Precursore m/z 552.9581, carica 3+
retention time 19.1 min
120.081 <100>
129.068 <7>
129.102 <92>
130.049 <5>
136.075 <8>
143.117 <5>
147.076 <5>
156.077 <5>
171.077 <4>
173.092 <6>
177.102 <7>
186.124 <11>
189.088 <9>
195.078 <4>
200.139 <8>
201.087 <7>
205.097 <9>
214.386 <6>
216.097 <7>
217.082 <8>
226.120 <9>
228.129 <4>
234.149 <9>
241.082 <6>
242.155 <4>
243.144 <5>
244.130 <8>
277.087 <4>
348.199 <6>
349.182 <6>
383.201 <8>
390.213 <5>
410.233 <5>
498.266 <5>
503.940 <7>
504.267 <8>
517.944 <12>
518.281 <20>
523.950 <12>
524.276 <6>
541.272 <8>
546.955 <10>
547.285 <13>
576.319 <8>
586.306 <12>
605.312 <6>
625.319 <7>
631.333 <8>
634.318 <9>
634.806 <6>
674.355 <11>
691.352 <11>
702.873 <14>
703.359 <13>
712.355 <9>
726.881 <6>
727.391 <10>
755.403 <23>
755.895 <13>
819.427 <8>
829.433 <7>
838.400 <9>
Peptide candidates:
  FGGKYGIDKDKVDKS - 99%
PTMs: none | Molecular formula: C74H117N19O24 | From protein: Src substrate cortactin (CTTN, Q14247) | Protein positions: 195-209 | Species: Homo sapiens | Neutral mass: 1655.852 Da
Fragment matches: immonium F 120.081, y14++ 755.403, b13-H2O++ 703.359, prec-NH3+++ 547.285, y14++ isotope 755.895, internal GK 186.124, y6 691.352, y6-NH3 674.355, prec-H2O+++ 546.955, y13++ isotope 727.391, b2 205.097, y2 234.149, b13++ 712.355, y11++ 634.318, b8 838.400, b10++ 541.272, immonium Y 136.075, y7 819.427, y5 576.319, internal DK 244.130, a2 177.102, y11-H2O++ 625.319, b11++ 605.312, y3 349.182, y13++ 726.881, y9++ 524.276, y7++ 410.233, internal GGK 243.144, b4 390.213

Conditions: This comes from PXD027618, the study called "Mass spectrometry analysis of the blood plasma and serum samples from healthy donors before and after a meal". Organism of origin: Homo sapiens. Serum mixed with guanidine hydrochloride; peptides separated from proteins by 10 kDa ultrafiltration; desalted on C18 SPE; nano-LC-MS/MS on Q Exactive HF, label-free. Recorded for this sample: material: blood serum; clinical group: healthy; extract: endogenous peptides (below 10 kDa ultrafiltrate, C18 desalted). Data were acquired on peptides that had not been treated with a protease. The peptides were measured on Q Exactive HF.